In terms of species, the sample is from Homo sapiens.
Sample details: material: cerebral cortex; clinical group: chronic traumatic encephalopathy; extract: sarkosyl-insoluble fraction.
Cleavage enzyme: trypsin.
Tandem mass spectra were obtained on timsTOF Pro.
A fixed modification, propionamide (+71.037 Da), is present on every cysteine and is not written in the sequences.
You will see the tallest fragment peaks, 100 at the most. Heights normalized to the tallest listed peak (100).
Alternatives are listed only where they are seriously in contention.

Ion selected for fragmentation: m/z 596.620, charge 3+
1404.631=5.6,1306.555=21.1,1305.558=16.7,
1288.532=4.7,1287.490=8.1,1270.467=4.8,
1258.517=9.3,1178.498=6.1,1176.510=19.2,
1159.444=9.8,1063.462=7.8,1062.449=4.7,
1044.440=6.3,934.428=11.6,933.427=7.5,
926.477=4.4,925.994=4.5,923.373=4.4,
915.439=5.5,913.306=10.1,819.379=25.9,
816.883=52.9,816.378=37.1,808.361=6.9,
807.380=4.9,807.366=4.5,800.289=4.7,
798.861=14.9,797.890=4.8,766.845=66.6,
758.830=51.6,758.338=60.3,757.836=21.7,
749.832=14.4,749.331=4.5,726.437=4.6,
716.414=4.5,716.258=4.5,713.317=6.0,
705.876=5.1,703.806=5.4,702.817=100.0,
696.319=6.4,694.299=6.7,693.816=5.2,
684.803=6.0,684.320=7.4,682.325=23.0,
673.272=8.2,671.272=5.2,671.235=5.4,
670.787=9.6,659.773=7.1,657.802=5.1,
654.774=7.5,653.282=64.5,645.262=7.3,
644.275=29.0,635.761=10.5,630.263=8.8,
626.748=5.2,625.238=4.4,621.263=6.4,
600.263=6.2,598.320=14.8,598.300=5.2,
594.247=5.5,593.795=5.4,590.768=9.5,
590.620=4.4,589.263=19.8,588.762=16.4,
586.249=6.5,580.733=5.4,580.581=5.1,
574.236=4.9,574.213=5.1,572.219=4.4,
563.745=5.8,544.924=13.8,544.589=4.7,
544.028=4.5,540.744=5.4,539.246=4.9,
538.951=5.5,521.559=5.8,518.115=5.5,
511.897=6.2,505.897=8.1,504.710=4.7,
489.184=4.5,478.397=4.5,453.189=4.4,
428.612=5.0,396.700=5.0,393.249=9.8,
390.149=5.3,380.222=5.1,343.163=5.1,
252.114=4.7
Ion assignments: [(393.249, "y3 +FVK"), (682.325, "y5 +CD"), (819.379, "y6 +H"), (933.427, "y7 +N"), (1176.510, "y9 +NE"), (588.762, "y9^2"), (1305.558, "y10 +E"), (653.282, "y10^2"), (1404.631, "y11 +V"), (702.817, "y11^2"), (766.845, "y12^2 +Q"), (816.378, "y13^2 +V"), (544.589, "y13^3"), (1288.532, "y10-NH3"), (644.275, "y10-H2O^2"), (693.816, "y11-H2O^2"), (694.299, "y11-NH3^2"), (757.836, "y12-H2O^2"), (758.338, "y12-NH3^2"), (807.366, "y13-H2O^2"), (590.620, "prec-H2O^3"), (343.163, "internal-VEN"), (574.213, "internal-HCDF"), (589.263, "y9^2 M+1"), (816.883, "y13^2 M+1"), (1306.555, "y10 M+1")]
Peptide: GVVQVENENHCDFVK [very strong]
Elemental formula: C76H118N22O26S; Calculated mass: 1786.8308 Da; Backbone bonds with an ion: 9 of 14; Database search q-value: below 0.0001